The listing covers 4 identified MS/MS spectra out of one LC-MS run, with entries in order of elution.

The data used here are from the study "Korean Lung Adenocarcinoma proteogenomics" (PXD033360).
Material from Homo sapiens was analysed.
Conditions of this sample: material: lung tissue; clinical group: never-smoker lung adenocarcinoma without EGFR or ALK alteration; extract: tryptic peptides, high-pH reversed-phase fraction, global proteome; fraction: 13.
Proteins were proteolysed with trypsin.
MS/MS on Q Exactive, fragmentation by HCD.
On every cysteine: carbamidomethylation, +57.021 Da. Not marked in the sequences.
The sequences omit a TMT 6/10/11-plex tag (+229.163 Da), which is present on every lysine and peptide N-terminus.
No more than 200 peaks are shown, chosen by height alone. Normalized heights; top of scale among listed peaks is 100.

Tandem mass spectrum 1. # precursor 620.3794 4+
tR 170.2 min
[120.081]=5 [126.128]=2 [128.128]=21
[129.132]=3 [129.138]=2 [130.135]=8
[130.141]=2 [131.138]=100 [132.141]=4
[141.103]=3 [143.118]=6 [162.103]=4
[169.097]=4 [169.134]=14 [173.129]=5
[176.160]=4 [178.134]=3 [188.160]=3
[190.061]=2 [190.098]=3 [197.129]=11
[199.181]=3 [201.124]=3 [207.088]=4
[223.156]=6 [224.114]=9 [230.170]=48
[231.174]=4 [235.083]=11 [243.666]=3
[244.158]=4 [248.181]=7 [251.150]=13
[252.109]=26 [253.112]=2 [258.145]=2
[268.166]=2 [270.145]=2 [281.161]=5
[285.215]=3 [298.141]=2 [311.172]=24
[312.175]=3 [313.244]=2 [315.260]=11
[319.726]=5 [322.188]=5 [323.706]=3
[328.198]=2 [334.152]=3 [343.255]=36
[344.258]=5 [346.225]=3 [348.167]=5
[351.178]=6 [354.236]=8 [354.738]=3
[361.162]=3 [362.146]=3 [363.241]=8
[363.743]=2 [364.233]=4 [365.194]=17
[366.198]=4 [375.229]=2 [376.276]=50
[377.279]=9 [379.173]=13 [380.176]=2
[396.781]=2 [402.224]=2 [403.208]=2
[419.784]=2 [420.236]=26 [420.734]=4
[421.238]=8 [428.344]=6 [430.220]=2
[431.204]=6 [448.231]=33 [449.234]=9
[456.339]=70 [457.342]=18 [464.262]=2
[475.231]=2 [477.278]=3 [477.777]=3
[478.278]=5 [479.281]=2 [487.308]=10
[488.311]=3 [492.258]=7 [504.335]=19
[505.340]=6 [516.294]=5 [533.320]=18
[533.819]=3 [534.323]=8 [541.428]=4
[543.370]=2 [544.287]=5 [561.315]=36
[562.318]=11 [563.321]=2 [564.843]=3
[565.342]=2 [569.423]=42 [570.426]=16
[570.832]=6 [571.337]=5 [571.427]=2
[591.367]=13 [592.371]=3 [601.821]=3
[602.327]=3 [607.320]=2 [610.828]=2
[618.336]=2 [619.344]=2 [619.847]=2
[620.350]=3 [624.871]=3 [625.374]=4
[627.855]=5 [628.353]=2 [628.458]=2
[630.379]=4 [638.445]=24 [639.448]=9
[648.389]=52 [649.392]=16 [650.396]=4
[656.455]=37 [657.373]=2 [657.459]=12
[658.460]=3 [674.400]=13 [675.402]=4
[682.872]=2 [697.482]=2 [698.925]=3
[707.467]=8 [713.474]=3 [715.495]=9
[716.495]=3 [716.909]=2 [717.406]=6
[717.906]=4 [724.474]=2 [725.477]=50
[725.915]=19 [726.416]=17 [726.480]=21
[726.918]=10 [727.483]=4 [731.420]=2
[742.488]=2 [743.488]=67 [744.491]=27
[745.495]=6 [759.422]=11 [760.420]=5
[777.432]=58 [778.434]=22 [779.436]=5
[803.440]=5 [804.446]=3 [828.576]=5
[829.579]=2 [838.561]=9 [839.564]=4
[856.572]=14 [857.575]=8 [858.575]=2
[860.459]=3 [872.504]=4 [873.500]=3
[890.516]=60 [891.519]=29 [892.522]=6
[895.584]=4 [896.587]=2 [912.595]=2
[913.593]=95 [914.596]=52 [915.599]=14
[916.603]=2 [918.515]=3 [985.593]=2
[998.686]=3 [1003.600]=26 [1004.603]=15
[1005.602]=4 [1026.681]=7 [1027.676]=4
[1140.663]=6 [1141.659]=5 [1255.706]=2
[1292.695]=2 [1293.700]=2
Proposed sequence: LLLSSLGIPVNHLIEGSQK selected as M+2 (confidence 0.99)
Ions assigned:
376.276,y1
504.335,y2
591.367,y3
648.389,y4
777.432,y5
890.516,y6
1003.600,y7
1140.663,y8
570.832,y8++
627.855,y9++
725.915,y11++
477.777,y16++++
343.255,b1
456.339,b2
569.423,b3
656.455,b4
743.488,b5
856.572,b6
913.593,b7
1026.681,b8
487.308,y2-NH3
244.158,y2-NH3++
630.379,y4-H2O
759.422,y5-H2O
872.504,y6-H2O
985.593,y7-H2O
716.909,y11-H2O++
717.406,y11-NH3++
638.445,b4-H2O
725.477,b5-H2O
838.561,b6-H2O
895.584,b7-H2O
315.260,a1
428.344,a2
541.428,a3
628.458,a4
715.495,a5
828.576,a6
998.686,a8
169.134,internal PV-CO
173.129,internal LS-CO
197.129,internal PV
201.124,internal LS
223.156,internal HL-CO
224.114,internal NH-CO
251.150,internal HL
252.109,internal NH
258.145,internal SLG
268.166,internal GIP
311.172,internal PVN
351.178,internal VNH
364.233,internal HLI
365.194,internal NHL
448.231,internal PVNH
464.262,internal VNHL
478.278,internal NHLI
561.315,internal PVNHL
674.400,internal PVNHLI
230.170,whole tag
126.128,tag reporter
128.128,tag reporter
129.132,tag reporter
129.138,tag reporter
130.135,tag reporter
130.141,tag reporter
131.138,tag reporter
132.141,tag reporter isotope
231.174,whole tag isotope
253.112,internal NH isotope
312.175,internal PVN isotope
344.258,b1 isotope
366.198,internal NHL isotope
377.279,y1 isotope
449.234,internal PVNH isotope
457.342,b2 isotope
479.281,internal NHLI isotope
488.311,y2-NH3 isotope
505.340,y2 isotope
562.318,internal PVNHL isotope
563.321,internal PVNHL 2nd isotope
570.426,b3 isotope
571.337,y8++ isotope
571.427,b3 2nd isotope
592.371,y3 isotope
628.353,y9++ isotope
639.448,b4-H2O isotope
649.392,y4 isotope
650.396,y4 2nd isotope
657.459,b4 isotope
658.460,b4 2nd isotope
675.402,internal PVNHLI isotope
716.495,a5 isotope
717.906,y11-NH3++ isotope
726.416,y11++ isotope
726.480,b5-H2O isotope
726.918,y11++ 2nd isotope
727.483,b5-H2O 2nd isotope
744.491,b5 isotope
745.495,b5 2nd isotope
760.420,y5-H2O isotope
778.434,y5 isotope
779.436,y5 2nd isotope
829.579,a6 isotope
839.564,b6-H2O isotope
857.575,b6 isotope
858.575,b6 2nd isotope
873.500,y6-H2O isotope
891.519,y6 isotope
892.522,y6 2nd isotope
896.587,b7-H2O isotope
914.596,b7 isotope
915.599,b7 2nd isotope
916.603,b7 3rd isotope
1004.603,y7 isotope
1005.602,y7 2nd isotope
1027.676,b8 isotope
1141.659,y8 isotope

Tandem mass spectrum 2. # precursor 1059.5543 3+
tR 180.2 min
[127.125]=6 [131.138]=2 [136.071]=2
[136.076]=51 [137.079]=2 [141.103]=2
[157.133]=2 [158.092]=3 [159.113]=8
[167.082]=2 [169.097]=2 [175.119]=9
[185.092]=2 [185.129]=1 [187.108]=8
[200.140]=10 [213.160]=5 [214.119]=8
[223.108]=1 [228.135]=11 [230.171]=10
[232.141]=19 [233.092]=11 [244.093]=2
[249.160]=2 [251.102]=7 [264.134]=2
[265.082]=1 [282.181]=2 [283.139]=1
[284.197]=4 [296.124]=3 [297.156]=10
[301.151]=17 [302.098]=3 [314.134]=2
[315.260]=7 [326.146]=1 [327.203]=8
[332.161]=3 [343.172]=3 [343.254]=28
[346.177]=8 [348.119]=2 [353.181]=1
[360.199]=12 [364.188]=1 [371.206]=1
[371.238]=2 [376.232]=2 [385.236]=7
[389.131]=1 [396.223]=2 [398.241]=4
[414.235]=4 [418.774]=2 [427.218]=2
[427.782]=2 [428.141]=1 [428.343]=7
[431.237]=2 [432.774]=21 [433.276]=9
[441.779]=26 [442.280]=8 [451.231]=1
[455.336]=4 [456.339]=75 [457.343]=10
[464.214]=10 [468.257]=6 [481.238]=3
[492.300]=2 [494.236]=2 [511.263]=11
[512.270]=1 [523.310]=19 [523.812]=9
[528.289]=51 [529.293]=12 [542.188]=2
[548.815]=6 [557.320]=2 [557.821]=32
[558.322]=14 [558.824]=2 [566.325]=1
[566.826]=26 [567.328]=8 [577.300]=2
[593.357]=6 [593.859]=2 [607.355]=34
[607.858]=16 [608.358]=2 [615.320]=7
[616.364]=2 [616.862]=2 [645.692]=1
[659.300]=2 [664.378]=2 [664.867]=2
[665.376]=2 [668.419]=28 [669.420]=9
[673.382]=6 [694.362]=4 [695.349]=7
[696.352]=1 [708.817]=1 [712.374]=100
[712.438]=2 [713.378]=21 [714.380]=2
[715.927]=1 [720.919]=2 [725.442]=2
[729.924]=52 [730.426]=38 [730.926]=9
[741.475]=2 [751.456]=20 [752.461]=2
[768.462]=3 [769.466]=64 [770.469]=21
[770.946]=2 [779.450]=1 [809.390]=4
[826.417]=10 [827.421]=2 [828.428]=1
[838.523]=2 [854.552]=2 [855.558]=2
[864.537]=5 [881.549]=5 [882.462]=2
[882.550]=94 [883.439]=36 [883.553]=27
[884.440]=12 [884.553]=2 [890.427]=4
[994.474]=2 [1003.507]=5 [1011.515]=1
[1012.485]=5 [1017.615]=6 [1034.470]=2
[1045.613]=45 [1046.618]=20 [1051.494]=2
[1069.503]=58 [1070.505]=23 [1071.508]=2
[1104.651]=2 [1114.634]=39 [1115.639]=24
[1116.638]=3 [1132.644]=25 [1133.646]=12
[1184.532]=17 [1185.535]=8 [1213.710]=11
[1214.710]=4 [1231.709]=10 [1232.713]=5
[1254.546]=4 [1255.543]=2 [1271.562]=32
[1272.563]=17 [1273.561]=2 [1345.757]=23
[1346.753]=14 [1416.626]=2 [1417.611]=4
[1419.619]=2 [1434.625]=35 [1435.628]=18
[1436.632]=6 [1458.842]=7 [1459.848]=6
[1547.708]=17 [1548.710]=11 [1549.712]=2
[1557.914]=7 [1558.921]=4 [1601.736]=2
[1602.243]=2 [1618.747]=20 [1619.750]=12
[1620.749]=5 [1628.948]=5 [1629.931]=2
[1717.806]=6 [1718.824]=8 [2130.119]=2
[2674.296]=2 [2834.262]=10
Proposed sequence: LIPDTLYSVNLVALYSDGEGNPSPAQGR selected as M+1 (confidence 0.99)
Ions assigned:
175.119,y1
232.141,y2
360.199,y3
431.237,y4
528.289,y5
615.320,y6
712.374,y7
826.417,y8
883.439,y9
1012.485,y10
1069.503,y11
1184.532,y12
1271.562,y13
1434.625,y14
1547.708,y15
1618.747,y16
1717.806,y17
343.254,b1
456.339,b2
668.419,b4
769.466,b5
882.550,b6
1045.613,b7
1132.644,b8
1231.709,b9
1345.757,b10
1458.842,b11
1557.914,b12
1628.948,b13
158.092,y1-NH3
343.172,y3-NH3
511.263,y5-NH3
694.362,y7-H2O
695.349,y7-NH3
809.390,y8-NH3
994.474,y10-H2O
1051.494,y11-H2O
1254.546,y13-NH3
1416.626,y14-H2O
1417.611,y14-NH3
708.817,y14-H2O++
751.456,b5-H2O
864.537,b6-H2O
1114.634,b8-H2O
1213.710,b9-H2O
315.260,a1
428.343,a2
741.475,a5
854.552,a6
1017.615,a7
1104.651,a8
141.103,internal PA-CO
157.133,internal AL-CO
159.113,internal SV-CO
167.082,internal PS-H2O
169.097,internal PA
185.092,internal PS
185.129,internal AL
187.108,internal SV
200.140,internal NL-CO
213.160,internal LV
214.119,internal VN
223.108,internal YS-CO
228.135,internal NL
233.092,internal YS-H2O
244.093,internal GEG
251.102,internal YS
283.139,internal SVN-H2O
284.197,internal LVA
296.124,internal PDT-H2O
297.156,internal PAQ
301.151,internal SVN
302.098,internal DGE
314.134,internal PDT
327.203,internal VNL
346.177,internal LYS-H2O
353.181,internal PSPA
364.188,internal LYS
389.131,internal SDGE
398.241,internal NLVA
414.235,internal SVNL
427.218,internal IPDT
464.214,internal YSVN
481.238,internal PSPAQ
136.076,imm. Y
230.171,whole tag
127.125,tag reporter
131.138,tag reporter
137.079,imm. Y isotope
457.343,b2 isotope
512.270,y5-NH3 isotope
529.293,y5 isotope
669.420,b4 isotope
696.352,y7-NH3 isotope
713.378,y7 isotope
714.380,y7 2nd isotope
752.461,b5-H2O isotope
770.469,b5 isotope
827.421,y8 isotope
828.428,y8 2nd isotope
855.558,a6 isotope
883.553,b6 isotope
884.440,y9 isotope
884.553,b6 2nd isotope
1046.618,b7 isotope
1070.505,y11 isotope
1071.508,y11 2nd isotope
1115.639,b8-H2O isotope
1116.638,b8-H2O 2nd isotope
1133.646,b8 isotope
1185.535,y12 isotope
1214.710,b9-H2O isotope
1232.713,b9 isotope
1255.543,y13-NH3 isotope
1272.563,y13 isotope
1273.561,y13 2nd isotope
1346.753,b10 isotope
1435.628,y14 isotope
1436.632,y14 2nd isotope
1459.848,b11 isotope
1548.710,y15 isotope
1549.712,y15 2nd isotope
1558.921,b12 isotope
1619.750,y16 isotope
1620.749,y16 2nd isotope
1718.824,y17 isotope

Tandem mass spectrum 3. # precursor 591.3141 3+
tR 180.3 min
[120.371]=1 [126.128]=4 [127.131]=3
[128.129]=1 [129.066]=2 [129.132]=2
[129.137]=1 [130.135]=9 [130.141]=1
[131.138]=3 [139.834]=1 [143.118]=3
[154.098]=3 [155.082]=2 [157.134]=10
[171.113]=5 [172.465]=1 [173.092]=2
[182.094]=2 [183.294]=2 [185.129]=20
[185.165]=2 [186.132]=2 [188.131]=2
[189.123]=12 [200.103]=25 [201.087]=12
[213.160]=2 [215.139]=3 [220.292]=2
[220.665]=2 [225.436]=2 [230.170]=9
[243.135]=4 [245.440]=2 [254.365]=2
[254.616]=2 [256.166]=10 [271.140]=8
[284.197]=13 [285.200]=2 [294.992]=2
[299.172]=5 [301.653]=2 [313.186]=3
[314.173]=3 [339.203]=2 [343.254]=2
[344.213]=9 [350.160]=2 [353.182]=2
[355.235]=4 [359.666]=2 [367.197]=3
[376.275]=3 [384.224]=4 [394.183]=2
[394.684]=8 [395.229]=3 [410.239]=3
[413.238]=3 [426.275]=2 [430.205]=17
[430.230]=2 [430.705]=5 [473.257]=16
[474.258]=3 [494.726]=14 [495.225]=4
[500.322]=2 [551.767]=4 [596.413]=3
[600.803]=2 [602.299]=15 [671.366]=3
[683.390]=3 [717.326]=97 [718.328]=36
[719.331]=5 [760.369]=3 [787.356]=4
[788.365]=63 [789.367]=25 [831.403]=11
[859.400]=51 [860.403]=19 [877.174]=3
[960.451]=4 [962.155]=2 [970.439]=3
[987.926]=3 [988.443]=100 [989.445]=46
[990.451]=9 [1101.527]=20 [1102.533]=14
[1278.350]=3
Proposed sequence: NEEDAAELVALAQAV (confidence 0.99)
Ions assigned:
189.123,y2
344.213,b1
473.257,b2
602.299,b3
717.326,b4
788.365,b5
859.400,b6
988.443,b7
1101.527,b8
171.113,y2-H2O
299.172,y3-H2O
970.439,b7-H2O
760.369,a5
831.403,a6
960.451,a7
157.134,internal AL-CO
173.092,internal AE-CO
185.129,internal AL
185.165,internal LV-CO
200.103,internal AQ
201.087,internal AE
213.160,internal LV
215.139,internal EL-CO
243.135,internal EL
256.166,internal ALA
271.140,internal AQA
284.197,internal LVA
313.186,internal LAQ
314.173,internal AEL
355.235,internal VALA
384.224,internal ALAQ
413.238,internal AELV
230.170,whole tag
126.128,tag reporter
127.131,tag reporter
128.129,tag reporter
129.132,tag reporter
129.137,tag reporter
130.135,tag reporter
130.141,tag reporter
131.138,tag reporter
186.132,internal AL isotope
285.200,internal LVA isotope
474.258,b2 isotope
718.328,b4 isotope
719.331,b4 2nd isotope
789.367,b5 isotope
860.403,b6 isotope
989.445,b7 isotope
990.451,b7 2nd isotope
1102.533,b8 isotope

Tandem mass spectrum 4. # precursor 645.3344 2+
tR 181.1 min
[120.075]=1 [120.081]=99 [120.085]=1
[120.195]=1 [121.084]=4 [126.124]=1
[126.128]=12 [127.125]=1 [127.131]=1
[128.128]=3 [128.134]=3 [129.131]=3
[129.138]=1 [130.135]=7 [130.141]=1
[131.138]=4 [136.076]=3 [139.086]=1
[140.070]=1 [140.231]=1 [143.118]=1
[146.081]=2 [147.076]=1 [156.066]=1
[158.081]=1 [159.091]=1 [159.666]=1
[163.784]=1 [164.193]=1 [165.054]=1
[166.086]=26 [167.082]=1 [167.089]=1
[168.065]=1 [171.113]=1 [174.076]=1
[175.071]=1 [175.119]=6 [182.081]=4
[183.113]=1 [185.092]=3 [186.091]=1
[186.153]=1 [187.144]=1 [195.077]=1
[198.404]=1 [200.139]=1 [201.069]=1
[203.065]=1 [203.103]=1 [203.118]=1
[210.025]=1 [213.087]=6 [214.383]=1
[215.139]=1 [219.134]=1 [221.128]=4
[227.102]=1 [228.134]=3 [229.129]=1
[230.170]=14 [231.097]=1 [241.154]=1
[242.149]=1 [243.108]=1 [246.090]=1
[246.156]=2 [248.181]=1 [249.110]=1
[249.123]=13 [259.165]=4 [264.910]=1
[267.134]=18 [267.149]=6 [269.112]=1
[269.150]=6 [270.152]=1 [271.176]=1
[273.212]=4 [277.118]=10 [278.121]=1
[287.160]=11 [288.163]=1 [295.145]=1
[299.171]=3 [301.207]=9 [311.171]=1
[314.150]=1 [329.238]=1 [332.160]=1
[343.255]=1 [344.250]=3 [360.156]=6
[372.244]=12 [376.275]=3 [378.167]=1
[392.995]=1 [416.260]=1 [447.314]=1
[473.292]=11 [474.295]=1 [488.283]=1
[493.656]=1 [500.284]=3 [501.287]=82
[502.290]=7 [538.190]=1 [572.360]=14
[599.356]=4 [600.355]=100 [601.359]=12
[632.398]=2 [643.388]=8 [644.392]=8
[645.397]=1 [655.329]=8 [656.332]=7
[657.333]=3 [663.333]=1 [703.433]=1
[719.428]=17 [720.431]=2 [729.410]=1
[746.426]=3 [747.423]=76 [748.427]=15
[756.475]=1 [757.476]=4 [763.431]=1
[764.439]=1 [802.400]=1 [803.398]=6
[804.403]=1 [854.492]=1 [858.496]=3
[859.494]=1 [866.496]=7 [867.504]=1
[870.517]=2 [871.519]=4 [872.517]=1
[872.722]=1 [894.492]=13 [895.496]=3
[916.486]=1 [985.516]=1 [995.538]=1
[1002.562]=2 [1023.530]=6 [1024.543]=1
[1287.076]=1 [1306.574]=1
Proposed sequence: AAEVFFETF (confidence 0.99)
Ions assigned:
166.086,y1
267.134,y2
301.207,b1
372.244,b2
501.287,b3
600.355,b4
747.423,b5
894.492,b6
1023.530,b7
249.123,y2-H2O
378.167,y3-H2O
729.410,b5-H2O
273.212,a1
344.250,a2
473.292,a3
572.360,a4
719.428,a5
866.496,a6
995.538,a7
203.103,internal ET-CO
213.087,internal ET-H2O
231.097,internal ET
267.149,internal FF-CO
277.118,internal FE
295.145,internal FF
120.081,imm. F
230.170,whole tag
126.124,tag reporter
126.128,tag reporter
127.125,tag reporter
127.131,tag reporter
128.128,tag reporter
128.134,tag reporter
129.131,tag reporter
129.138,tag reporter
130.135,tag reporter
130.141,tag reporter
131.138,tag reporter
121.084,imm. F isotope
167.089,y1 isotope
278.121,internal FE isotope
474.295,a3 isotope
502.290,b3 isotope
601.359,b4 isotope
720.431,a5 isotope
748.427,b5 isotope
867.504,a6 isotope
895.496,b6 isotope